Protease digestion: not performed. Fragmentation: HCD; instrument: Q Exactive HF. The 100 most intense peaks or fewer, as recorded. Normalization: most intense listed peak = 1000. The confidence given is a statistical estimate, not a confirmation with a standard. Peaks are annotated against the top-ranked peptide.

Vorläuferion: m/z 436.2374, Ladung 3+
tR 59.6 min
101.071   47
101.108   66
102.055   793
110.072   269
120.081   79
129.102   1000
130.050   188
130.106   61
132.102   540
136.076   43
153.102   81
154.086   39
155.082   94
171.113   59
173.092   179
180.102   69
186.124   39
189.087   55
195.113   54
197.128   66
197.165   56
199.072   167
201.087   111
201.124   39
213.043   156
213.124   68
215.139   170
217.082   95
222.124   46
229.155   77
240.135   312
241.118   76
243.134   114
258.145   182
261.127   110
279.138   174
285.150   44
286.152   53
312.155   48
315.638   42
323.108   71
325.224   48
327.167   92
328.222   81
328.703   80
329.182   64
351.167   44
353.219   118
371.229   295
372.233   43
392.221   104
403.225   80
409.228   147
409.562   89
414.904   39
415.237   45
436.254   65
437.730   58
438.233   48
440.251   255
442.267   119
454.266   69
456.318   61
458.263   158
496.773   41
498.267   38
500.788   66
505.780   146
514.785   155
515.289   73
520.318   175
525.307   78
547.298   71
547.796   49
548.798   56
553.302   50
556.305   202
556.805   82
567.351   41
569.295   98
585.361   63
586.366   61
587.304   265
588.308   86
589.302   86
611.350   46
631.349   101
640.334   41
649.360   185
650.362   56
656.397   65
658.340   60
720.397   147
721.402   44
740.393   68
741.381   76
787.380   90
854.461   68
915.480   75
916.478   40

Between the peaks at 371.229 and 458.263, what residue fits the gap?
The separation is 87.034, consistent with serine (S) at residue mass 87.032.

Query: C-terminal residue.
L/I, leucine or isoleucine.

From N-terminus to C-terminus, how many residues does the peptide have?
The peptide has 11 residues.

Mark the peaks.
| m/z | ion |
|---|---|
| 132.10 | y1 +L |
| 279.14 | y2 +M[+15.9949] |
| 392.22 | y3 +I |
| 520.32 | y4 +K |
| 649.36 | y5 +E |
| 720.40 | y6 +A |
| 258.15 | b2 +KE |
| 371.23 | b3 +L |
| 458.26 | b4 +S |
| 587.30 | b5 +E |
| 658.34 | b6 +A |
| 787.38 | b7 +E |
| 915.48 | b8 +K |
| 514.79 | b9(2+) +I |
| 215.14 | y2-64 |
| 261.13 | y2-18 |
| 328.22 | y3-64 |
| 456.32 | y4-64 |
| 585.36 | y5-64 |
| 631.35 | y5-18 |
| 656.40 | y6-64 |
| 240.14 | b2-18 |
| 241.12 | b2-17 |
| 353.22 | b3-18 |
| 440.25 | b4-18 |
| 569.30 | b5-18 |
| 285.15 | b5-18(2+) |
| 640.33 | b6-18 |
| 505.78 | b9-18(2+) |
| 101.11 | a1 |
| 414.90 | p-64(3+) |
| 329.18 | int(AEK) |
| 442.27 | int(AEKI) |
| 102.06 | imm(E) |
| 372.23 | b3+i |
| 415.24 | p-64(3+)+i |
| 515.29 | b9(2+)+i |
| 588.31 | b5+i |
| 650.36 | y5+i |
| 721.40 | y6+i |
| 916.48 | b8+i |

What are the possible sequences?
KELSEAEKIM[+15.9949]L (prob. 0.99)

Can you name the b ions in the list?
b2, b3, b4, b5, b6, b7, b8 and b9.

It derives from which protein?
Protein O-GlcNAcase (OGA, O60502), residues 812 to 822.

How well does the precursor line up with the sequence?
m/z (calc) = 436.2356; error = +4.1 ppm.